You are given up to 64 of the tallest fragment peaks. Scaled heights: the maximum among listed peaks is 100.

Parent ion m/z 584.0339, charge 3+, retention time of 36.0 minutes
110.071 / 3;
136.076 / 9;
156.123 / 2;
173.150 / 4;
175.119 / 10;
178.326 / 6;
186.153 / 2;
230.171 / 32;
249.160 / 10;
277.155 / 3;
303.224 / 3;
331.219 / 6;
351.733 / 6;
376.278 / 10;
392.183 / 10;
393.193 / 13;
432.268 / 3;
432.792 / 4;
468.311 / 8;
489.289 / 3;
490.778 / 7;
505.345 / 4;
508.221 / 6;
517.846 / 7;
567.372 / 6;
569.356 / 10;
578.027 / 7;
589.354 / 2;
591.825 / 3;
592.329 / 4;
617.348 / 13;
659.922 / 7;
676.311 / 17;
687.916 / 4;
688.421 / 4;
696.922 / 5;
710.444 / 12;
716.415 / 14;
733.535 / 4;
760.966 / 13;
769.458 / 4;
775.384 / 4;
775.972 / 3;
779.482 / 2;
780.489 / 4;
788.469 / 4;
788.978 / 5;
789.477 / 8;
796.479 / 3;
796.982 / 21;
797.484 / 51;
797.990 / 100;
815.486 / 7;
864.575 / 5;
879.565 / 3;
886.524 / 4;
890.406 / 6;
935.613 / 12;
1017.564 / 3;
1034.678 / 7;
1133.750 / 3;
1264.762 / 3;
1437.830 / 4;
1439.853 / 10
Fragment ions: 376.278 = y(1) +K[TMT6plex]; 733.535 = y(2) +K[TMT6plex]; 864.575 = y(3) +M; 432.792 = y(3)^2+; 935.613 = y(4) +A; 468.311 = y(4)^2+; 1034.678 = y(5) +V; 517.846 = y(5)^2+; 1133.750 = y(6) +V; 659.922 = y(8)^2+ +GQ; 710.444 = y(9)^2+ +T; 331.219 = b(1) +[TMT6plex]-T; 432.268 = b(2) +T; 489.289 = b(3) +G; 617.348 = b(4) +Q; 716.415 = b(5) +V; 815.486 = b(6) +V; 886.524 = b(7) +A; 1017.564 = b(8) +M; 687.916 = b(9)^2+ +K[TMT6plex]; 303.224 = a(1); 589.354 = a(4); 688.421 = a(5); 578.027 = precursor-H2O^3+; 230.171 = intact tag
Candidates:
1. [TMT6plex]-TTGQVVAMK[TMT6plex]K[TMT6plex]: high, 99%
Molecular formula: C69[13C]12H143N16[15N]3O20S | Species: Homo sapiens | Precursor neutral mass: 1749.080 Da | Order taken from the database: none

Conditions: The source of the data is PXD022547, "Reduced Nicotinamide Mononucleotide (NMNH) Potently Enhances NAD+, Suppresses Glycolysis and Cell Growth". Biological source: Homo sapiens. Conditions of this sample: material: cultured cells. Proteins were proteolysed with trypsin. Precursors were fragmented using HCD; instrument: Orbitrap Fusion Lumos.